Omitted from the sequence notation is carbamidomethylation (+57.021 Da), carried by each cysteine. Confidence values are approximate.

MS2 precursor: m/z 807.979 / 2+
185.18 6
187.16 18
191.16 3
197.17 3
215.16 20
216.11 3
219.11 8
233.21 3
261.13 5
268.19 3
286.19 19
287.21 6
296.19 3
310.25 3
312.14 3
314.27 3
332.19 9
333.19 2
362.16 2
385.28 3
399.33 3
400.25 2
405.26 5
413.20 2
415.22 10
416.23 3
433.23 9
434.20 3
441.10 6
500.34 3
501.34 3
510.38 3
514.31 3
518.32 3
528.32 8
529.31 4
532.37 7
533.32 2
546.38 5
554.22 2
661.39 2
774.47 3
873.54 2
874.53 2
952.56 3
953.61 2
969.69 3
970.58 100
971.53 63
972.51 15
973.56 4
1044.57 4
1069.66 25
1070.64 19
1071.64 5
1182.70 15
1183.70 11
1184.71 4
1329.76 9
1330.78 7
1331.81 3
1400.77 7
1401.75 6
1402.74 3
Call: TLAFLVPVLEALYR[Label:13C(6)15N(4)] (confidence 99%)
PTMs: a heavy SILAC label on R14
Molecular formula: C72[13C]6H125N13[15N]4O19
From protein: Probable ATP-dependent RNA helicase DDX10 (DDX10, Q13206)
Residues: 120-133
Peaks accounted for: 970.58 (y8), 971.53 (y8 isotope), 1069.66 (y9), 215.16 (b2), 1070.64 (y9 isotope), 286.19 (b3), 187.16 (a2), 1182.70 (y10), 1183.70 (y10 isotope), 415.22 (b4-H2O), 1329.76 (y11), 433.23 (b4), 528.32 (b5-H2O), 532.37 (y4), 1330.78 (y11 isotope), 1400.77 (y12), 185.18 (y1), 1401.75 (y12 isotope), 546.38 (b5), 405.26 (a4), 268.19 (b3-H2O), 434.20 (b4 isotope), 197.17 (b2-H2O), 518.32 (a5), 514.31 (y4-H2O), 774.47 (y6), 952.56 (y8-H2O), 661.39 (y5), 533.32 (y4 isotope), 873.54 (y7)

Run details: The analysed material came from Homo sapiens. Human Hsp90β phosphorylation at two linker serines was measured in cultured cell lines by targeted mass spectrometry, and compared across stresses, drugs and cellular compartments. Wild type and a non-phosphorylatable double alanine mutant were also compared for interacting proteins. Instrument used: Orbitrap Fusion. Expect fragment mass errors of up to 0.5 m/z.